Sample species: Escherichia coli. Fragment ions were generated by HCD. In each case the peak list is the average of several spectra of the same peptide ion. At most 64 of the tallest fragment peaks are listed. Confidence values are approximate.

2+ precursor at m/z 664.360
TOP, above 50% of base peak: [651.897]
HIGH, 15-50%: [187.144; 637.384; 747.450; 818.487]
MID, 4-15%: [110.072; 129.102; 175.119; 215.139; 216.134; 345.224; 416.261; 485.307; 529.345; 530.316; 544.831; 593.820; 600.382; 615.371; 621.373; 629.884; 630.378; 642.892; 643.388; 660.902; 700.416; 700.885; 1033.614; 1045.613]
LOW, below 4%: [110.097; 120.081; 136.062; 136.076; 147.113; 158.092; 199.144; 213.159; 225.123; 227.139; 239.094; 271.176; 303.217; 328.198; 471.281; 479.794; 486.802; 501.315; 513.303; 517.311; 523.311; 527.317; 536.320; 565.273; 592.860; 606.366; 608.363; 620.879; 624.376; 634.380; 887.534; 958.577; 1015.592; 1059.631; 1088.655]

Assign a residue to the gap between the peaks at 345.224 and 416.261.
The residue matching the gap of 71.037 is alanine (A), residue mass 71.037.

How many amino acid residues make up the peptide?
It contains 12 residues.

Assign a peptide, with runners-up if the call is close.
T(ph)LSKAFALAGLR (prob. 0.98)

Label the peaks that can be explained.
120.08 = imm(F) | 158.09 = y1-NH3+ | 175.12 = y1+ | 271.18 = y2-NH3+ | 328.20 = y3-NH3+ | 345.22 = y3+ | 416.26 = y4+ | 517.31 = y10++ | 529.35 = y5+ | 600.38 = y6+ | 615.37 = prec-H3PO4++ | 747.45 = y7+ | 818.49 = y8+ | 1033.61 = y10+

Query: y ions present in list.
y1, y3, y4, y5, y6, y7, y8 and y10.

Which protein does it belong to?
Histidinol-phosphate aminotransferase (hisC, P06986), residues 211 to 222.